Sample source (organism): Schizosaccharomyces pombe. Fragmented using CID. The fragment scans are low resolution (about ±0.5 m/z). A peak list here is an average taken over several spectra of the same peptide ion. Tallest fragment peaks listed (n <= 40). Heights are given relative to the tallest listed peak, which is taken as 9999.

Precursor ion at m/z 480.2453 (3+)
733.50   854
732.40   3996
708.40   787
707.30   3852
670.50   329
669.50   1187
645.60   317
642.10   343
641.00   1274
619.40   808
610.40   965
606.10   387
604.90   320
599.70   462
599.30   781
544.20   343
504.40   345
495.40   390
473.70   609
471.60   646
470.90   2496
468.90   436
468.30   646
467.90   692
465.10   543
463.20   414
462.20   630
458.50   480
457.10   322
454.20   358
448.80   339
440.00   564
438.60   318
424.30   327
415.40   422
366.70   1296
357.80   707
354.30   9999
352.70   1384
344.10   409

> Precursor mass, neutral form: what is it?
From (m/z − 1.00728) × 3 we get 1437.714 Da.

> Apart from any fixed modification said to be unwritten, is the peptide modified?
No modification to report.

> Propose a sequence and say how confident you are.
- IKFDDLPDAYNK | 99%

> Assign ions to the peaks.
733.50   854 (b6+i)
732.40   3996 (b6)
708.40   787 (y6+i)
707.30   3852 (y6)
670.50   329 (none)
669.50   1187 (none)
645.60   317 (none)
642.10   343 (none)
641.00   1274 (none)
619.40   808 (b5)
610.40   965 (y5)
606.10   387 (none)
604.90   320 (none)
599.70   462 (none)
599.30   781 (none)
544.20   343 (none)
504.40   345 (b4)
495.40   390 (y4)
473.70   609 (none)
471.60   646 (none)
470.90   2496 (none)
468.90   436 (none)
468.30   646 (none)
467.90   692 (none)
465.10   543 (none)
463.20   414 (none)
462.20   630 (none)
458.50   480 (none)
457.10   322 (none)
454.20   358 (none)
448.80   339 (none)
440.00   564 (none)
438.60   318 (none)
424.30   327 (y3)
415.40   422 (none)
366.70   1296 (b6^2)
357.80   707 (none)
354.30   9999 (y6^2)
352.70   1384 (none)
344.10   409 (none)